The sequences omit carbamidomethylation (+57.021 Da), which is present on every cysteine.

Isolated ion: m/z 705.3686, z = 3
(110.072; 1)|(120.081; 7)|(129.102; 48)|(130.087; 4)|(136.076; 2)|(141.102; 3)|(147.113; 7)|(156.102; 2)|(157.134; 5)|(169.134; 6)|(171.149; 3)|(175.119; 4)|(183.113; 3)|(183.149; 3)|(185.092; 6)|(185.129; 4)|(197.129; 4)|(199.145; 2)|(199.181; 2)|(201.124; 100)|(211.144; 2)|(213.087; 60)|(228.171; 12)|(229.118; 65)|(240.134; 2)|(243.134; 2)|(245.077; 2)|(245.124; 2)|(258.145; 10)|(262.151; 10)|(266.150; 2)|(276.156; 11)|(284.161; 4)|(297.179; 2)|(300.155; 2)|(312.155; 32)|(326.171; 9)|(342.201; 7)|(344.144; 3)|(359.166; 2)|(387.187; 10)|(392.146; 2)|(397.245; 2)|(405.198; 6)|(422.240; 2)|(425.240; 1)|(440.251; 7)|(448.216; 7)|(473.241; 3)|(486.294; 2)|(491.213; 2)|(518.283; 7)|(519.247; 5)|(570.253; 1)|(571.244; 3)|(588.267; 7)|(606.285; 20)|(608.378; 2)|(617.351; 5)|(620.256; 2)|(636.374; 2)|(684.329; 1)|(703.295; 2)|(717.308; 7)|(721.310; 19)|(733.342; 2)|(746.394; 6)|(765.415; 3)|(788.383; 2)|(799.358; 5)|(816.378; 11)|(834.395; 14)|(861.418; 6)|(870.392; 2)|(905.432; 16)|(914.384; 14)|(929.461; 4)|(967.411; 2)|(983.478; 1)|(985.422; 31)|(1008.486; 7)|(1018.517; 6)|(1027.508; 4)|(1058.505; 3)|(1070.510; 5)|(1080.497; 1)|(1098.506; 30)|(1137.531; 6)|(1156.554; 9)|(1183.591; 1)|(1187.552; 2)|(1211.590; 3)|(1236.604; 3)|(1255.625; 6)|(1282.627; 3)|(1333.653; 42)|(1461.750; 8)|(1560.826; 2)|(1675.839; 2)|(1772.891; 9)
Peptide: DIIPDVKPVEFDEVIEEK
Posterior probability: 0.99
Other possibilities: none
PTMs: none; Formula: C96H152N20O33; Theoretical neutral mass: 2113.0831 Da; Share of listed intensity explained: 53%; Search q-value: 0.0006; Observed mass: 2113.084 Da; Residues the ladder does not order: D1-I2
Fragment annotation: 147.113 -> y1, 276.156 -> y2, 405.198 -> y3, 518.283 -> y4, 617.351 -> y5, 746.394 -> y6, 861.418 -> y7, 1008.486 -> y8, 1137.531 -> y9, 1236.604 -> y10, 1333.653 -> y11, 1461.750 -> y12, 1560.826 -> y13, 1675.839 -> y14, 1772.891 -> y15, 229.118 -> b2, 342.201 -> b3, 129.102 -> y1-H2O, 130.087 -> y1-NH3, 258.145 -> y2-H2O, 387.187 -> y3-H2O, 201.124 -> a2, 312.155 -> internal-PDV, 326.171 -> internal-IPD, 344.144 -> internal-DEV, 392.146 -> internal-EFD, 425.240 -> internal-IPDV, 440.251 -> internal-PDVK, 473.241 -> internal-PVEF, 491.213 -> internal-VEFD, 588.267 -> internal-PVEFD, 636.374 -> internal-PDVKPV, 717.308 -> internal-PVEFDE, 120.081 -> Imm-F

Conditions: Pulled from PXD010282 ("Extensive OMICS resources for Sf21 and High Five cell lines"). Species listed for the study: Spodoptera frugiperda and Trichoplusia ni. Experimental condition: strain: Sf21; material: cells; extract: tryptic peptides, high pH reversed-phase prefractionated; method: MaxQuant Andromeda peak list, HCD FTMS. The sample was digested using trypsin. The peak lists were processed by MaxQuant, which moves fragments of known charge to their 1+ m/z.